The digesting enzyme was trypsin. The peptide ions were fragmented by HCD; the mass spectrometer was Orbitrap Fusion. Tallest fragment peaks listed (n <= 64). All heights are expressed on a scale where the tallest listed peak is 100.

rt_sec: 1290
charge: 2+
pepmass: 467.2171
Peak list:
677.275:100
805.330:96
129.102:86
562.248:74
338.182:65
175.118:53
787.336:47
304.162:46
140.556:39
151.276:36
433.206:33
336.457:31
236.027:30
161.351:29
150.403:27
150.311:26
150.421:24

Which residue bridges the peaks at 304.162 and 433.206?
A difference of 129.044 is observed; it matches glutamate (E), residue mass 129.043.

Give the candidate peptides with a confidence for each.
KQDEEER
Match probability: 99%

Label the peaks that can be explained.
677.275 is y5+ | 805.330 is y6+ | 562.248 is y4+ | 175.118 is y1+ | 304.162 is y2+ | 433.206 is y3+

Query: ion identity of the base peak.
Peak m/z 677.275 -> y5+: the last 5 residues (DEEER), charge 1+.